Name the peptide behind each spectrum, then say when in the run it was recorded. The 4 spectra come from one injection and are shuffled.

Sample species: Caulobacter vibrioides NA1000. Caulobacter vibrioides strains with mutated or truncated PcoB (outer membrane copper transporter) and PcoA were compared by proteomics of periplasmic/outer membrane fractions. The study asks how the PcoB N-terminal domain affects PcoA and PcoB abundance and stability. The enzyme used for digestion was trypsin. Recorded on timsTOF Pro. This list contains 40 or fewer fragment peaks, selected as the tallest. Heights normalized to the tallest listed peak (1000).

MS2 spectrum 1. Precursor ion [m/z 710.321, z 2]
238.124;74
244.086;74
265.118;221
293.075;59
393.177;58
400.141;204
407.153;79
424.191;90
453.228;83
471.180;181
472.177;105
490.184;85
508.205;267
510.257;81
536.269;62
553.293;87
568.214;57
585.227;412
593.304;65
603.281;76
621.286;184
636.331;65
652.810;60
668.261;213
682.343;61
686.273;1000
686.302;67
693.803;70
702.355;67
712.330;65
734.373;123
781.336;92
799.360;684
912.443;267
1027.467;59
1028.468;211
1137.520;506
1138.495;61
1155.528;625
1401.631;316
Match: TYQDLLTNAHDE
Probability correct: 99%
Other candidates: none
Fragment matches: 265.12 [b2], 393.18 [b3], 400.14 [y3], 407.15 [internal-YQD], 424.19 [internal-TNAH], 471.18 [y4], 508.21 [b4], 585.23 [y5], 603.28 [b5-H2O], 621.29 [b5], 668.26 [y6-H2O], 686.27 [y6], 734.37 [b6], 799.36 [y7], 912.44 [y8], 1027.47 [y9], 1137.52 [y10-H2O], 1138.50 [y10-NH3], 1155.53 [y10]
Retention time: 27.8 min

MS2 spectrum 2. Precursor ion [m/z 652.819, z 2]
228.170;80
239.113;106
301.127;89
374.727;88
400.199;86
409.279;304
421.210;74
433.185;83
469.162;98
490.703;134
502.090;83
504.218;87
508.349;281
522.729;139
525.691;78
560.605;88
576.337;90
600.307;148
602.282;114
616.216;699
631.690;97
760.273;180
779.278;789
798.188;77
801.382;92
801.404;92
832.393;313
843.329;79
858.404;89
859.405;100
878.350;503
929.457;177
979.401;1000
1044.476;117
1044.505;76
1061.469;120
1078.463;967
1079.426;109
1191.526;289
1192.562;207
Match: LLVTVYHTDDE
Probability correct: 99%
Other candidates: none
Fragment matches: 239.11 [internal-HT], 301.13 [internal-YH], 400.20 [internal-VYH], 409.28 [b4-H2O], 469.16 [internal-HTDD], 508.35 [b5-H2O], 616.22 [y5], 779.28 [y6], 878.35 [y7], 979.40 [y8], 1078.46 [y9], 1191.53 [y10]
Retention time: 30.3 min

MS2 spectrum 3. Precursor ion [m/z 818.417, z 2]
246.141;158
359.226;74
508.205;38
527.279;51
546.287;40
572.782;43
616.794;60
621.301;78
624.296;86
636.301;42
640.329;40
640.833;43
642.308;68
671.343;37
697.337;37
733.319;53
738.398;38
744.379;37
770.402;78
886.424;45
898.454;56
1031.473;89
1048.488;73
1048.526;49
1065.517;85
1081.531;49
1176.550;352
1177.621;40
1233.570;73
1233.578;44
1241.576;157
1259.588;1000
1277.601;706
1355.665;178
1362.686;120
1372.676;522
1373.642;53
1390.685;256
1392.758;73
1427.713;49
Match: VENALDKDYQTILN
Probability correct: 99%
Other candidates: none
Fragment matches: 246.14 [y2], 359.23 [y3], 508.21 [internal-DYQT], 527.28 [b5], 624.30 [b6-H2O], 642.31 [b6], 770.40 [b7], 1031.47 [b9-NH3], 1048.49 [b9], 1176.55 [b10], 1259.59 [b11-H2O], 1277.60 [b11], 1362.69 [a12], 1372.68 [b12-H2O], 1373.64 [b12-NH3], 1390.69 [b12]
Retention time: 35.5 min

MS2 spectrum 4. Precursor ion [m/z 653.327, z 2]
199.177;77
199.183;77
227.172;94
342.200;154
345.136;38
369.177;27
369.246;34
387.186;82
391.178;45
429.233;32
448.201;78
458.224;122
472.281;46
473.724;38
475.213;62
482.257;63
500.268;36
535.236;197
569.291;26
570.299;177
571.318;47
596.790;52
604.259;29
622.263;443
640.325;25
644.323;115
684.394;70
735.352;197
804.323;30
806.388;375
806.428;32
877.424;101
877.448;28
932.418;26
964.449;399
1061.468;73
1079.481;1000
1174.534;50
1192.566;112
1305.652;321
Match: LIDSAALSSGDKE
Probability correct: 99%
Other candidates: none
Fragment matches: 199.18 [a2], 227.17 [b2], 342.20 [b3], 345.14 [internal-DSAA], 387.19 [internal-IDSA], 391.18 [y3], 429.23 [b4], 448.20 [y4], 473.72 [y10-H2O++], 482.26 [b5-H2O], 500.27 [b5], 535.24 [y5], 571.32 [b6], 596.79 [y12++], 604.26 [y6-H2O], 622.26 [y6], 644.32 [prec-H2O++], 684.39 [b7], 735.35 [y7], 806.39 [y8], 877.42 [y9], 964.45 [y10], 1061.47 [y11-H2O], 1079.48 [y11], 1192.57 [y12], 1305.65 [prec]
Retention time: 24.5 min